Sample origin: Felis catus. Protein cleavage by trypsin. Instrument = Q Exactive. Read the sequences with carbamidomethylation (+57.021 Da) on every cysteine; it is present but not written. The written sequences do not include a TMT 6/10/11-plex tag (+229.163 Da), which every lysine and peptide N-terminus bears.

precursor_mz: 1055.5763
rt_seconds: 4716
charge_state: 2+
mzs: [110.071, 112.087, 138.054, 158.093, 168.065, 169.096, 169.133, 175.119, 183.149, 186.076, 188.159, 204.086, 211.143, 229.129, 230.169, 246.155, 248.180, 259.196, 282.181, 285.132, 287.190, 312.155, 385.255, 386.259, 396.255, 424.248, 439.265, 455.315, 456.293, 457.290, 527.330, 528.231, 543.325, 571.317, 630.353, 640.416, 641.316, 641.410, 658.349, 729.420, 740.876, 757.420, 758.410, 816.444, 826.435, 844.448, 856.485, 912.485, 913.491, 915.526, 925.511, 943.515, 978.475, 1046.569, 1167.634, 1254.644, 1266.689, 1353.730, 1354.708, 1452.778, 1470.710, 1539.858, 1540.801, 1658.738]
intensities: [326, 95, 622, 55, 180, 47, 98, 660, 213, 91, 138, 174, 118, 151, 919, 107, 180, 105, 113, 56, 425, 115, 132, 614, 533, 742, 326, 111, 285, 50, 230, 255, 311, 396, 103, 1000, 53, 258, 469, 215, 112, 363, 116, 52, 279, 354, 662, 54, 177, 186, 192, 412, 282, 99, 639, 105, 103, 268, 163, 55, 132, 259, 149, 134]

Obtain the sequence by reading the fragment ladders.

Precursor: m/z 1055.5763; charge: 2+; neutral mass: 2109.138 Da.

y ladder from the C-terminus, baseline water + proton = 19.018:
y1 175.119: +156.101 = R
y2 246.155: +71.036 = A
y4 456.293: +210.138 = a gap consistent with L/I + P
y5 527.330: +71.037 = A
y6 640.416: +113.086 = L/I
y8 856.485: +216.069 = a gap consistent with D + T, or E + S
y ion 1167.634: +311.149 = an unread stretch
y ion 1266.689: +99.055 = V
y ion 1353.730: +87.041 = S
Subtract the last y ion from the whole peptide (MH+): 756.42 = an unread stretch

b series, N-terminal end first, starting from the mass of a proton (1.007):
b1 287.190: +286.183 = G with the terminal +229.16
b2 424.248: +137.058 = H
b3 571.317: +147.069 = F
b4 658.349: +87.032 = S
b5 757.420: +99.071 = V
b6 844.448: +87.028 = S
b7 943.515: +99.067 = V

Reading, N- to C-terminus: GHFSVSV[311.149][216.069]LA[210.138]AR (unresolved stretches are given as masses). L is written for L/I.

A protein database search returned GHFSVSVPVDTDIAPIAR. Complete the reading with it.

The gap of 311.149 is PVD, calculated 311.148.
The gap of 216.069 is TD, calculated 216.075.
The gap of 210.138 is PI, calculated 210.137.
Peptide mass: 2109.142 Da (calculated).

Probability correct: 99%
Annotation: 175.119 (y1) | 246.155 (y2) | 456.293 (y4) | 527.330 (y5) | 640.416 (y6) | 856.485 (y8) | 1167.634 (y11) | 1266.689 (y12) | 1353.730 (y13) | 912.485 (y17++) | 287.190 (b1) | 424.248 (b2) | 571.317 (b3) | 658.349 (b4) | 757.420 (b5) | 844.448 (b6) | 943.515 (b7) | 158.093 (y1-NH3) | 229.129 (y2-NH3) | 439.265 (y4-NH3) | 826.435 (b6-H2O) | 925.511 (b7-H2O) | 259.196 (a1) | 396.255 (a2) | 543.325 (a3) | 630.353 (a4) | 729.420 (a5) | 915.526 (a7) | 1046.569 (prec-H2O++) | 169.096 (int AP) | 183.149 (int PI-CO) | 211.143 (int PI) | 282.181 (int IAP) | 285.132 (int HF) | 312.155 (int PVD) | 528.231 (int PVDTD) | 641.316 (int PVDTDI) | 110.071 (imm. H) | 112.087 (imm. R-NH3) | 230.169 (whole tag)